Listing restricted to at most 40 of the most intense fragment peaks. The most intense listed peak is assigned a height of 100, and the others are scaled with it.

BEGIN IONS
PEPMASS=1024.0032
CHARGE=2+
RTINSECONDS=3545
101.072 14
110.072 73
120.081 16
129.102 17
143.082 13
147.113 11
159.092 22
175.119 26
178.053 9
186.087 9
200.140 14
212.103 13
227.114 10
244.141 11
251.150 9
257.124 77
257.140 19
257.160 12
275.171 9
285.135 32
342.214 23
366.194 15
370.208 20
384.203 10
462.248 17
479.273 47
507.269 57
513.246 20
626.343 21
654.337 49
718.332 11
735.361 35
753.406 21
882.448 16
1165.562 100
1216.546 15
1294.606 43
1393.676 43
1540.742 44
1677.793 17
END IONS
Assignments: {"y1": 175.119, "y6": 735.361, "y9": 1165.562, "y10": 1294.606, "y11": 1393.676, "y12": 1540.742, "y13": 1677.793, "b2": 143.082, "b3": 257.124, "b4": 370.208, "b5": 507.269, "b6": 654.337, "b7": 753.406, "b8": 882.448, "y6-NH3": 718.332, "a4": 342.214, "a5": 479.273, "a6": 626.343, "internal AN": 186.087, "internal PN": 212.103, "internal IH": 251.150, "internal HF-CO": 257.140, "internal HF": 285.135, "internal HFV": 384.203, "internal HFVE": 513.246, "H immonium": 110.072, "F immonium": 120.081, "W immonium": 159.092}
Suggested sequence: AANIHFVEPFWPNMFAR
Certainty: very high
Runners-up: nothing close
Theoretical neutral mass: 2045.9934 Da | Precursor mass error: -0.8 ppm | Share of listed intensity explained: 85% | Stretches of unproven order: P9-W11, P12-A16

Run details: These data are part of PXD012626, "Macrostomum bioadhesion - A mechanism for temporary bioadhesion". The sample was obtained from Macrostomum lignano. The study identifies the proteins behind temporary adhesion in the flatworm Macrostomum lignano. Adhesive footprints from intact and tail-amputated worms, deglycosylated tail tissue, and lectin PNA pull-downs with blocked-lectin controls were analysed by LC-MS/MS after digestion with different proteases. Recorded for this sample: strain: DV1; material: tail tissue; extract: deglycosylated. The digest was prepared with trypsin. Measured on Q Exactive (HCD).